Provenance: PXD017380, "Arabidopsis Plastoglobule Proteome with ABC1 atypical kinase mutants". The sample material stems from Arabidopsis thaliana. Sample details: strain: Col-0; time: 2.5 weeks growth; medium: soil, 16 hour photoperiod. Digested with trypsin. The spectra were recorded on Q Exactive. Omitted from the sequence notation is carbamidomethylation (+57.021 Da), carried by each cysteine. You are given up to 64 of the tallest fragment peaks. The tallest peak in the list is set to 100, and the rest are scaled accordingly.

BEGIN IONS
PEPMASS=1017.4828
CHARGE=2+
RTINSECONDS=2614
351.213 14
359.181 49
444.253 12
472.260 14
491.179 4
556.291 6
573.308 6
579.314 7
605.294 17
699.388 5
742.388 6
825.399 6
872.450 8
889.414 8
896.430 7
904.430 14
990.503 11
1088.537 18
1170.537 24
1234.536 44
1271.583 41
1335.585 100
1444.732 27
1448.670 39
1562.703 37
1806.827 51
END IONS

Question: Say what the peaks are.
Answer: 579.314 -> y5+, 742.388 -> y6+ +Y, 889.414 -> y7+ +M[+15.9949], 1234.536 -> y10+ +SEE, 1335.585 -> y11+ +T, 1448.670 -> y12+ +I, 1562.703 -> y13+ +N, 1806.827 -> y15+ +PF, 472.260 -> b4+, 699.388 -> b6+ +NI, 1170.537 -> y10-CH4SO+, 1271.583 -> y11-CH4SO+, 573.308 -> PFNIT internal

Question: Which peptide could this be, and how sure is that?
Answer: NLPFNITSEEM[+15.9949]YDIFGK
Posterior probability: 99%

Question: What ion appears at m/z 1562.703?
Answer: m/z 1562.703 corresponds to y13+, i.e. the last 13 residues (NITSEEMYDIFGK), charge 1+.

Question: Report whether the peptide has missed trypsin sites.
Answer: None.

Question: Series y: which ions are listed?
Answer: y5, y6, y7, y10, y11, y12, y13 and y15.

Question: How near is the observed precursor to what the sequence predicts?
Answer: The m/z calculates to 1017.4799, so the error is +2.9 ppm.